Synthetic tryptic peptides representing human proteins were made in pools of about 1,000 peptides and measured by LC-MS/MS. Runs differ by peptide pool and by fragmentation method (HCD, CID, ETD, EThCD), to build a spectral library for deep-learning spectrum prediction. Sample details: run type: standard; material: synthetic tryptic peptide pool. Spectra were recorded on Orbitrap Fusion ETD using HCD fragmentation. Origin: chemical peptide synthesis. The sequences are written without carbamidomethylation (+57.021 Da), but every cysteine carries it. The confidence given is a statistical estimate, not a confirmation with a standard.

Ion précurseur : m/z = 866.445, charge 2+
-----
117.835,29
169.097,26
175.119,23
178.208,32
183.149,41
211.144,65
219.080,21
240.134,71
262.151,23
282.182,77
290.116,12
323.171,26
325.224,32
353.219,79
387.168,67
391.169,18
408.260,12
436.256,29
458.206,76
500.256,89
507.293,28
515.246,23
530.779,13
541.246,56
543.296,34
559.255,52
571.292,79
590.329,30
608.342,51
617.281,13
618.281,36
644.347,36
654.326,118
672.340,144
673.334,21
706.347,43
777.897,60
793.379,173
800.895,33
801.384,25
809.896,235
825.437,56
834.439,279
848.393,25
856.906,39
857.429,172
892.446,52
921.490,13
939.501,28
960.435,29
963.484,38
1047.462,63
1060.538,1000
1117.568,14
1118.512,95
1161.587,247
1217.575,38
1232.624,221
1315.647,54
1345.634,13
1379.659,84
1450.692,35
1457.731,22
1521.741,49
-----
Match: LPAAM[Oxidation]ATPAVSGSNSVSR
Match confidence: good, 90%
Other contenders: none close
Mods: oxidation on M5; Calculated mass: 1730.8621 Da; Intensity explained: 87%; Observed mass: 1730.875 Da; Termini: one end was not made by the enzyme
What each peak is: y11 = 1060.538, precursor-CH4SO++ = 834.439, y12 = 1161.587, y17++ = 809.896, y13 = 1232.624, y8 = 793.379, precursor-H2O++ = 857.429, b7 = 672.340, b7-H2O = 654.326, b5 = 500.256, y14 = 1379.659, b6 = 571.292, b4 = 353.219, b3 = 282.182, int PAAM[Oxidation]A = 458.206, int PAA = 240.134, int PAAM[Oxidation] = 387.168, b2 = 211.144, y17-CH4SO++ = 777.897, y14-CH4SO = 1315.647, y9 = 892.446, int PAAM[Oxidation]AT = 559.255, b7-CH4SO = 608.342, y16 = 1521.741, y7 = 706.347, a2 = 183.149, y10 = 963.484, a7 = 644.347, y15 = 1450.692, a6 = 543.296, y17-H2O++ = 800.895, a4 = 325.224, b5-CH4SO = 436.256, b6-CH4SO = 507.293, b10 = 939.501, int PA = 169.097, y17-NH3++ = 801.384, y1 = 175.119, y2 = 262.151, y16-CH4SO = 1457.731, int AM[Oxidation] = 219.080, b7 isotope = 673.334, int AM[Oxidation]AT = 391.169, b10-H2O = 921.490, y11++ = 530.779, int AAM[Oxidation] = 290.116